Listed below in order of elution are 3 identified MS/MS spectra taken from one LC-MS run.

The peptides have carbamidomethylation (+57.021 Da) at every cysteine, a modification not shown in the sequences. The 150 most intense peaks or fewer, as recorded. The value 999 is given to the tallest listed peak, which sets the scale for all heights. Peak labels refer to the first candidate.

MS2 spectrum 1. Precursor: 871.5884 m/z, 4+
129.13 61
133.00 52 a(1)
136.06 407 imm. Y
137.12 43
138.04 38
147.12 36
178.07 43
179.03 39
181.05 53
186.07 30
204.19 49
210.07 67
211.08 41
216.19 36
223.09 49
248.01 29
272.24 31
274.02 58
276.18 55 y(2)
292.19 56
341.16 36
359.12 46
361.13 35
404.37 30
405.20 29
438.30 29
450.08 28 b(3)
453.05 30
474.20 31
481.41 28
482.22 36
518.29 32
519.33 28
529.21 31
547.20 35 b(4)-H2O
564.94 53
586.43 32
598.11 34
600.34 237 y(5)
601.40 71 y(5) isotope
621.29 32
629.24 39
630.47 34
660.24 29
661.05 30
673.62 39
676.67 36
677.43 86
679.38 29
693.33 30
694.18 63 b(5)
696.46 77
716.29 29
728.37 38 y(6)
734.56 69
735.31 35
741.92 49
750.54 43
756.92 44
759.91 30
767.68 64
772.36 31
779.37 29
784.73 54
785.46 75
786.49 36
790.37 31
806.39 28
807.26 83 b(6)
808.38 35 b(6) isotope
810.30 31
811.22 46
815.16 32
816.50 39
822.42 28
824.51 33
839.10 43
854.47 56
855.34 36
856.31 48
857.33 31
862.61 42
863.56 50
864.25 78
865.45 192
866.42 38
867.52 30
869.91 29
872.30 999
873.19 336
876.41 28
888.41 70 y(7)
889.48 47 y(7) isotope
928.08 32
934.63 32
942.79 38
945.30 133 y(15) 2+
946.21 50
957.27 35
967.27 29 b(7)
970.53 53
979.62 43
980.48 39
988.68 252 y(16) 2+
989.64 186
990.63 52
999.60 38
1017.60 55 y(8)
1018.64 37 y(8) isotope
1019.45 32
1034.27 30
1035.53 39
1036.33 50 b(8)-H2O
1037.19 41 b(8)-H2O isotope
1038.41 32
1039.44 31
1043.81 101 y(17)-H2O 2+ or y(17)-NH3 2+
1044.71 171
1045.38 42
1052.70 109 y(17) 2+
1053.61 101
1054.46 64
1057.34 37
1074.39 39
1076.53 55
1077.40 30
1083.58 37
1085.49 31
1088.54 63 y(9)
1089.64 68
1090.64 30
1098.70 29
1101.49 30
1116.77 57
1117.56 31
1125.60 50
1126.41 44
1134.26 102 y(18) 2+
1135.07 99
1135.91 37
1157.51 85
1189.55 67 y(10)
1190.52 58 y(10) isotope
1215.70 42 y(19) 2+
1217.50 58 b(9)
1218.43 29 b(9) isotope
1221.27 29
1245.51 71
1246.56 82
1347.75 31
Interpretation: CQ[+0.9840]CDELCSYYQSCCTDYTAECKPQVTR [95%]

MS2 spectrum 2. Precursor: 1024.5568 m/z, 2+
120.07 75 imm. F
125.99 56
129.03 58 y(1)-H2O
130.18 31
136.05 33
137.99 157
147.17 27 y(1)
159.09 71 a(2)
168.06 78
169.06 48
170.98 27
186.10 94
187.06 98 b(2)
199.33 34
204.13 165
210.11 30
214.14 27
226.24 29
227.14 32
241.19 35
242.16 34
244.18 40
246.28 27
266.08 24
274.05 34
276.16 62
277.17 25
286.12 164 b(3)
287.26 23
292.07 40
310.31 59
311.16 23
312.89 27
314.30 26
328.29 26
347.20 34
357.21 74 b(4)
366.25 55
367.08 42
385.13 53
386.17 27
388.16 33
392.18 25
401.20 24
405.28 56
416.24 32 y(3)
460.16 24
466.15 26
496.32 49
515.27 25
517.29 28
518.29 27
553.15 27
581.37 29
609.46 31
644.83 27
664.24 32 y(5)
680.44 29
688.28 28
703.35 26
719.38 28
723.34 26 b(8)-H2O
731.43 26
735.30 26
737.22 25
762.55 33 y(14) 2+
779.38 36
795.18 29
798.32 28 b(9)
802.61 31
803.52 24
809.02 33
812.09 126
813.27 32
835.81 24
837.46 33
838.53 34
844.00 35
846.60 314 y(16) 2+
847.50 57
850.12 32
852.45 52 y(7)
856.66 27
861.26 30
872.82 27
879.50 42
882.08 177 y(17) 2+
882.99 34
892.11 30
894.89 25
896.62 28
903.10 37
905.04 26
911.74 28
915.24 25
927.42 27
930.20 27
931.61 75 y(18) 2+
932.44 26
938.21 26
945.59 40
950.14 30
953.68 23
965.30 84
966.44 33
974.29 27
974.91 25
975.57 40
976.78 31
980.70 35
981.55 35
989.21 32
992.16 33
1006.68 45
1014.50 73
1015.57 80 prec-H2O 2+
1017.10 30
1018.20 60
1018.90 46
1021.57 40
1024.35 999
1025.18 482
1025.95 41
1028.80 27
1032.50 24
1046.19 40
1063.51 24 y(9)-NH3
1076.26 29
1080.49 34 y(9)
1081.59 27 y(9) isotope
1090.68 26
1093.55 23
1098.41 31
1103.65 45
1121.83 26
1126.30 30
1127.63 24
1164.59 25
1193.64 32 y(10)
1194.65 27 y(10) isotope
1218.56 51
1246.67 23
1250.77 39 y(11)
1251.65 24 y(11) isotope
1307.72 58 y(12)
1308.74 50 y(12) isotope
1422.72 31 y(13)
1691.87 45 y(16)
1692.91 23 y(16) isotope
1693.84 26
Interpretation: SVVAPATDGGLN[+0.9840]LTSTFLRK [95%]

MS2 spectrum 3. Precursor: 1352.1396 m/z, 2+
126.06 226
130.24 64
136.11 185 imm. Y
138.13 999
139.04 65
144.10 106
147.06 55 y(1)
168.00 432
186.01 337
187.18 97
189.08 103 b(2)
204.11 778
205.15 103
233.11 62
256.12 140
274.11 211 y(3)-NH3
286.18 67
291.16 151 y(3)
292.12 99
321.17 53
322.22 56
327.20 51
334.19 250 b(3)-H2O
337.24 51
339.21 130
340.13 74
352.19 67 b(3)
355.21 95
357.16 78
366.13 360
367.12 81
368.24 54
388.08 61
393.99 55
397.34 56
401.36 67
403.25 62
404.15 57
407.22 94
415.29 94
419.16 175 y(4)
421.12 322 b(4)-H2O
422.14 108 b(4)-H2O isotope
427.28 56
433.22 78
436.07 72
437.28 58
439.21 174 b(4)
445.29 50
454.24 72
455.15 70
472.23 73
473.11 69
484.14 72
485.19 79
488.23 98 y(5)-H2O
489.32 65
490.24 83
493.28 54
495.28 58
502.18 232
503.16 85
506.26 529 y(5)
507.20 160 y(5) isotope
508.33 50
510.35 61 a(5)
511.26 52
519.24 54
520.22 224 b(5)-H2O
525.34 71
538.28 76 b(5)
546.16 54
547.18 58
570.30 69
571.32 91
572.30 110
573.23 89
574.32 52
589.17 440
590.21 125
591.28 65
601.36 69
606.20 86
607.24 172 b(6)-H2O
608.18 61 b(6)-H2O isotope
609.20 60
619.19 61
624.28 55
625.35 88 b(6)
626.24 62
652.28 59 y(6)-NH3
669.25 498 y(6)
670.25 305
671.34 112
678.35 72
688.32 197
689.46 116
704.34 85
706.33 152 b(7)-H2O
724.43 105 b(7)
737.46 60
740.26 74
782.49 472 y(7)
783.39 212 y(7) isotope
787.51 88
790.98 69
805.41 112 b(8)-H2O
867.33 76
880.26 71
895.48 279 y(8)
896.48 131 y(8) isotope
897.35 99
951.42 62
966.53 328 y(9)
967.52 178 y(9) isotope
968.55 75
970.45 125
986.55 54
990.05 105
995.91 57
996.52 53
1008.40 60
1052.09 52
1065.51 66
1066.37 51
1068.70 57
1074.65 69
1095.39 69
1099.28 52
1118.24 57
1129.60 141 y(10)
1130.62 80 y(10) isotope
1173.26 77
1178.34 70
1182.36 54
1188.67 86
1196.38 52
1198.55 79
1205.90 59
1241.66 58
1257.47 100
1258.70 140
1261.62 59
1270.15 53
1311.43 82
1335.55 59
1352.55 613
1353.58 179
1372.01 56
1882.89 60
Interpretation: STYSVSVVETDYDQYALLYSQGSK [99%]

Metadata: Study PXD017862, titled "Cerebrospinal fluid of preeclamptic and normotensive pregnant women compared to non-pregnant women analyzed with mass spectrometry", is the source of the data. Organism(s): Homo sapiens. Conditions of this sample: material: cerebrospinal fluid; clinical group: non-pregnant. The digest was prepared with trypsin. Spectra were recorded on Orbitrap Fusion Lumos using HCD fragmentation. Fragment masses are of low resolution, good to about 0.5 m/z.